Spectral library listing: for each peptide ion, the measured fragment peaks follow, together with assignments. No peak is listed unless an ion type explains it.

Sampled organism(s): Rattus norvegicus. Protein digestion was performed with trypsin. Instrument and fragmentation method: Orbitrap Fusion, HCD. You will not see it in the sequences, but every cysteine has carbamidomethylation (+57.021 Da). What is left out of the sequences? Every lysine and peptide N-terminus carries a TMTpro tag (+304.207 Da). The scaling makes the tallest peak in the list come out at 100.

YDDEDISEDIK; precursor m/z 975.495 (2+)
305.214 <37> (cleaved tag)
332.109 <7> (internal SED)
360.103 <4> (internal DDE)
440.283 <17> (a1)
445.192 <3> (internal EDIS)
451.320 <91> (y1)
468.277 <36> (b1)
475.130 <7> (internal DDED)
564.403 <90> (y2)
583.304 <43> (b2)
679.430 <29> (y3)
698.331 <46> (b3)
790.463 <4> (y4-H2O)
799.378 <5> (a4)
808.473 <13> (y4)
827.374 <17> (b4)
877.494 <3> (y5-H2O)
895.505 <37> (y5)
924.388 <3> (b5-H2O)
942.400 <100> (b5)
966.490 <8> (precursor-H2O++)
1008.589 <24> (y6)
1027.489 <5> (a6)
1055.484 <28> (b6)
1123.616 <8> (y7)
1124.506 <6> (b7-H2O)
1142.516 <10> (b7)
1234.646 <3> (y8-H2O)
1252.659 <9> (y8)
1253.549 <6> (b8-H2O)
1271.559 <11> (b8)
1367.685 <8> (y9)
1368.574 <3> (b9-H2O)
1386.587 <45> (b9)
1482.711 <5> (y10)
1499.668 <9> (b10)
Confidence: 99%

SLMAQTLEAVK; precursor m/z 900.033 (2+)
305.214 <38> (cleaved tag)
364.252 <7> (a1)
392.246 <42> (b1)
451.320 <100> (y1)
477.335 <10> (a2)
487.319 <5> (b2-H2O)
505.330 <34> (b2)
550.388 <29> (y2)
608.376 <10> (a3)
621.425 <24> (y3)
636.371 <45> (b3)
707.408 <29> (b4)
732.457 <6> (y4-H2O)
750.469 <12> (y4)
807.470 <5> (a5)
835.466 <23> (b5)
863.553 <12> (y5)
918.506 <7> (b6-H2O)
936.513 <18> (b6)
964.599 <16> (y6)
1031.588 <7> (b7-H2O)
1049.599 <7> (b7)
1163.696 <7> (y8)
1178.639 <32> (b8)
1249.677 <15> (b9)
1348.747 <8> (b10)
Confidence: 99%

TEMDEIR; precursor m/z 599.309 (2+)
158.092 <18> (y1-NH3)
175.119 <76> (y1)
245.077 <7> (internal DE)
247.074 <4> (internal MD)
271.176 <13> (y2-NH3)
288.203 <100> (y2)
305.214 <10> (cleaved tag)
358.106 <3> (internal EMD-H2O)
376.117 <7> (internal EMD)
399.235 <8> (y3-H2O)
406.262 <7> (b1)
417.245 <67> (y3)
515.246 <4> (y4-NH3)
532.272 <4> (y4)
535.304 <20> (b2)
590.303 <4> (precursor-H2O++)
638.350 <4> (a3)
663.312 <20> (y5)
666.344 <8> (b3)
781.372 <40> (b4)
792.356 <3> (y6)
882.419 <9> (a5)
910.414 <35> (b5)
Confidence: 99%